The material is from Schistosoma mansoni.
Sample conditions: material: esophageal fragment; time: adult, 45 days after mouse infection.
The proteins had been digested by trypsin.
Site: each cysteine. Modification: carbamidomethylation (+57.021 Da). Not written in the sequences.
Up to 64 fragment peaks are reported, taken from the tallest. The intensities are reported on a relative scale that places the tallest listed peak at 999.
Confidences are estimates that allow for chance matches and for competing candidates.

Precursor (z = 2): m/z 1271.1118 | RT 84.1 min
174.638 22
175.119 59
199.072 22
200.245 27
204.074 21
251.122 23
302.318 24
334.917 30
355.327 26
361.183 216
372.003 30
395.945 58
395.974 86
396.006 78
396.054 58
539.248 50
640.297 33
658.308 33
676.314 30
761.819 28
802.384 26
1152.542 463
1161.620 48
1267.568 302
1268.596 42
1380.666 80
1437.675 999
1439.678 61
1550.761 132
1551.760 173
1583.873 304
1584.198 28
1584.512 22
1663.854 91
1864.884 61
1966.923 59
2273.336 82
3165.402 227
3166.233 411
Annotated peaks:
  175.119 y(1)
  361.183 y(3)
  1152.542 y(10)
  1267.568 y(11)
  1380.666 y(12)
  1437.675 y(13)
  1550.761 y(14)
  1663.854 y(15)
  1966.923 y(18)
  676.314 b(7)
  199.072 b(2)-18
  658.308 b(7)-18
  1551.760 y(14) isotope
Matches:
1. DTASSLTSDLLGLDFGCTNLVGER | 90%
PTMs: only the fixed ones; Theoretical neutral mass: 2540.2064 Da; Share of listed intensity explained: 58%; Bond coverage: 10 of 23